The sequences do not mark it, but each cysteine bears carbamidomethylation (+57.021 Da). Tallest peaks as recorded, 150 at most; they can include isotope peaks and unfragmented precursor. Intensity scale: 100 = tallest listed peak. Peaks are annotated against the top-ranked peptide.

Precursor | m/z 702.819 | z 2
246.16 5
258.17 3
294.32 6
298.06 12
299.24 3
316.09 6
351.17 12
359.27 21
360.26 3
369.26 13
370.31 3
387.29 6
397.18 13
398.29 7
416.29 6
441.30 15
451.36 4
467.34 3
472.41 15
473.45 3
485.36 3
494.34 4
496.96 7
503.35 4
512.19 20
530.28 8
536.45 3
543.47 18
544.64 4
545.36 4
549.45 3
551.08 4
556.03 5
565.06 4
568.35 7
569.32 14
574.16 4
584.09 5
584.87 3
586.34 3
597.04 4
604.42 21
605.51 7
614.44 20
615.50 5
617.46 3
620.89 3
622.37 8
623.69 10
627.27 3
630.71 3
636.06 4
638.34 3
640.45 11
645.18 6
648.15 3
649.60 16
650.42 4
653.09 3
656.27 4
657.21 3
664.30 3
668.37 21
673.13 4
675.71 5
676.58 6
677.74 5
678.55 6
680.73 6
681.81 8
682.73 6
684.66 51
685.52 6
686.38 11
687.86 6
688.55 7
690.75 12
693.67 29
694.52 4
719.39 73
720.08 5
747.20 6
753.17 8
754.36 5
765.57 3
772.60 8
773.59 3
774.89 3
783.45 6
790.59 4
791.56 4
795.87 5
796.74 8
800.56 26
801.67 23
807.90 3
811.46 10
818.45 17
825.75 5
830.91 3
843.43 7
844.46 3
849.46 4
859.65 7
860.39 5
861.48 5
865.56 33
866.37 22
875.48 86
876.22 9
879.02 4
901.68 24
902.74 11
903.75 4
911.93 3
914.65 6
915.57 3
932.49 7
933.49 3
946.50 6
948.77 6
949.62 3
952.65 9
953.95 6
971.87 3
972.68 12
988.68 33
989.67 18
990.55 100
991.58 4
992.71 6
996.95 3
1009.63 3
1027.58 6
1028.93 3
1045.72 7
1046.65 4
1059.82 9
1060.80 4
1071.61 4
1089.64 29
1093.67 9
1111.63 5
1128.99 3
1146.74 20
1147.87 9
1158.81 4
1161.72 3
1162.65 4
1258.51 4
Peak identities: 294.32 is y2, 441.30 is y3, 604.42 is y4, 719.39 is y5, 818.45 is y6, 875.48 is y7, 990.55 is y8, 1089.64 is y9, 316.09 is b3, 530.28 is b5, 686.38 is b7, 586.34 is y4-H2O, 1071.61 is y9-H2O, 397.18 is b4-H2O, 512.19 is b5-H2O, 569.32 is b6-H2O, 668.37 is b7-H2O, 783.45 is b8-H2O, 946.50 is b9-H2O, 387.29 is a4, 605.51 is y4 iso1, 991.58 is y8 iso1
Top candidate: EGEVDGVDYFFK
Posterior probability: 99%
Could also be: none close
Modifications: none
Elemental formula: C65H89N13O22
Bond coverage: 8 of 11
From protein: Guanylate kinase (gmk, P65219)
Position in protein: 47-58
Neutral mass: 1403.623 Da
Residues whose order the peaks leave open: E1-E3, F11-K12

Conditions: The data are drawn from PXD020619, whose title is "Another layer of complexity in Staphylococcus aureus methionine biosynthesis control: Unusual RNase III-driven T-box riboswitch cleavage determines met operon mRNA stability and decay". Organism: Staphylococcus aureus subsp. aureus str. Newman. Sample conditions: strain: Newman; material: cells; medium: chemically defined medium without methionine; treatment: methionine addition after methionine deprivation; dose: 10 mM methionine; time: 60 min after methionine addition; method: Orbitrap Elite, label-free. For digestion, trypsin was used. Fragmentation by CID. Fragment m/z values are accurate only to about 0.5.